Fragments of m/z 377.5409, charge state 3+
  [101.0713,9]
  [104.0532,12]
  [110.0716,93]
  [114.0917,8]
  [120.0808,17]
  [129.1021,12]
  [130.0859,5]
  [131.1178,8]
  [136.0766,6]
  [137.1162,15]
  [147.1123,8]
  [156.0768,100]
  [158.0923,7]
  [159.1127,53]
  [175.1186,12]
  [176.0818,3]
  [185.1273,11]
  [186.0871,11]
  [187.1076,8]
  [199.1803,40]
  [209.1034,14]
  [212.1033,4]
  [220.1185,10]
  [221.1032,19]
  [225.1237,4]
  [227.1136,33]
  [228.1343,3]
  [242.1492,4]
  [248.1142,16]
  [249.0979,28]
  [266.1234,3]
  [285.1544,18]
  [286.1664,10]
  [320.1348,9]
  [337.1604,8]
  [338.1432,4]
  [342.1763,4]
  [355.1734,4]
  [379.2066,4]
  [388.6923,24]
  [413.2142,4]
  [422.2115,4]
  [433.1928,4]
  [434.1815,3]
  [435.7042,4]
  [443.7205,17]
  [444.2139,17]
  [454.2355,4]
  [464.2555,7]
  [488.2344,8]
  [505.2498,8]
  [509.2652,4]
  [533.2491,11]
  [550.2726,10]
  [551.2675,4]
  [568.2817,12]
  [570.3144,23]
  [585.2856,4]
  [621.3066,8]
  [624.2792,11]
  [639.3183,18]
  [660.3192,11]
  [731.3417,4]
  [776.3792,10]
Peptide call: LIQHANVQAH - 98%
Formula: C49H79N17O14
Theoretical neutral mass: 1129.5992 Da
Share of listed intensity explained: 53%
Bond coverage: 8 of 9
Source protein: Syntaxin-binding protein 2 (STXBP2, Q15833)
Residues: 425-434
Observed mass: 1129.601 Da
Residues whose order the peaks leave open: I2-Q3
Labelled peaks:
imm Q 101.0713
imm H 110.0716
y1 156.0768
AN-CO internal 158.0923
AN internal 186.0871
a2 199.1803
y2-H2O 209.1034
y2 227.1136
VQ internal 228.1343
IQ internal 242.1492
QH internal 266.1234
ANV internal 285.1544
y3-H2O 337.1604
y3-NH3 338.1432
NVQ internal 342.1763
y3 355.1734
IQH internal 379.2066
y7 2+ 388.6923
ANVQ internal 413.2142
HANV internal 422.2115
y8-NH3 2+ 444.2139
y4 454.2355
y9 2+ 509.2652
y5 568.2817
y6 639.3183
y7 776.3792

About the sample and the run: The material is from Homo sapiens. Sample details: material: formalin-fixed paraffin-embedded tumor tissue; clinical group: diffuse large B-cell lymphoma; mixed: patient tumor and super-SILAC cell line standard; extract: tryptic peptides, strong anion exchange fractionation. The method of fragmentation was HCD.